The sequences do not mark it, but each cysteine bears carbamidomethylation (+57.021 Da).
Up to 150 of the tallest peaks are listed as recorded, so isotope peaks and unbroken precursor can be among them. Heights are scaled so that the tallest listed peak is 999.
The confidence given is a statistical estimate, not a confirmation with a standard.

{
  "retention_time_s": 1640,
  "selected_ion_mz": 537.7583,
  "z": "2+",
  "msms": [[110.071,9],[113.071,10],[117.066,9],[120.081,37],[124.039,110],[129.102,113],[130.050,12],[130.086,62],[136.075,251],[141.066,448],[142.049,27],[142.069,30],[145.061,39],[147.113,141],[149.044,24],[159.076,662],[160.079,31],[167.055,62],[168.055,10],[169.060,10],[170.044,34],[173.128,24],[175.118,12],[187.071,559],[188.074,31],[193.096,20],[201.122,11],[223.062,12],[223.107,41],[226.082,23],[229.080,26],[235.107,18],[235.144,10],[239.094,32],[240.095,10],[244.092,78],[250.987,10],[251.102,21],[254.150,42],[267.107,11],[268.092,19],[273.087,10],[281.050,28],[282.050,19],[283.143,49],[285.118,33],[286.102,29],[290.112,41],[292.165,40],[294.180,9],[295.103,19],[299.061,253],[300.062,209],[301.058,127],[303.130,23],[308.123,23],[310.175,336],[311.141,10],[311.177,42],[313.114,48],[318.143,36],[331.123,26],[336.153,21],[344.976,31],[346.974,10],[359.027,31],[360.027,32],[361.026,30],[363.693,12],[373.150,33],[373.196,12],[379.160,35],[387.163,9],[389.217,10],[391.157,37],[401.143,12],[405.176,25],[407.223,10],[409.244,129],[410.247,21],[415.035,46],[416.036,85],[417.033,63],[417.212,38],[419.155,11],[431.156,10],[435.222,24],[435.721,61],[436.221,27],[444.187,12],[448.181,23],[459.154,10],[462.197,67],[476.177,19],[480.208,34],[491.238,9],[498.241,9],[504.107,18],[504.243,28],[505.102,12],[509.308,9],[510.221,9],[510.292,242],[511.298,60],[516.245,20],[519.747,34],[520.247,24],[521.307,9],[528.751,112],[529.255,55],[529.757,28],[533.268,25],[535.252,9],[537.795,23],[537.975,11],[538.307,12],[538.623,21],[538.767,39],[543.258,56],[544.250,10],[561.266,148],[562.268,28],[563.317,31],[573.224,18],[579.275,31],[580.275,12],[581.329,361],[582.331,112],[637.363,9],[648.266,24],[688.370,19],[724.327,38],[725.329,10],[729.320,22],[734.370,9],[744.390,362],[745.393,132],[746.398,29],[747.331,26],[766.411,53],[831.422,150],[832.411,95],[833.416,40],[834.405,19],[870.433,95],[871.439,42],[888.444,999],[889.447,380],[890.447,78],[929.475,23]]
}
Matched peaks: 117.066 GS-CO internal; 129.102 y1-H2O; 130.086 y1-NH3; 136.075 Y immonium; 145.061 GS internal; 147.113 y1; 159.076 a2; 160.079 a2 13C; 169.060 b2-H2O; 173.128 TV-CO internal; 187.071 b2; 188.074 b2 13C; 201.122 TV internal; 223.107 SY-CO internal; 226.082 b3-H2O; 235.107 YA internal; 244.092 b3; 251.102 SY internal; 290.112 GSY-H2O internal; 292.165 y2-H2O; 303.130 a4; 308.123 GSY internal; 310.175 y2; 311.177 y2 13C; 313.114 b4-H2O; 318.143 YAT-H2O internal; 331.123 b4; 336.153 YAT internal; 363.693 y6-H2O++; 379.160 GSYA internal; 409.244 y3; 410.247 y3 13C; 435.222 YATV internal; 435.721 y8-H2O++; 436.221 y8-H2O++ 13C; 476.177 b5-H2O; 510.292 y4; 511.298 y4 13C; 528.751 prec-H2O++; 529.255 prec-H2O++ 13C; 529.757 prec-H2O++ 13C2; 563.317 y5-H2O; 581.329 y5; 582.331 y5 13C; 648.266 b7-H2O; 744.390 y6; 745.393 y6 13C; 746.398 y6 13C2; 747.331 b8-H2O; 831.422 y7; 870.433 y8-H2O; 871.439 y8-H2O 13C; 888.444 y8; 889.447 y8 13C; 890.447 y8 13C2
Candidate sequences:
1. GEGSYATVYK (confidence 99%)
Theoretical neutral mass: 1073.5029 Da
Share of listed intensity explained: 65%
Bonds covered: 8 of 9

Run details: This one is from Homo sapiens. Fragmentation was carried out by HCD.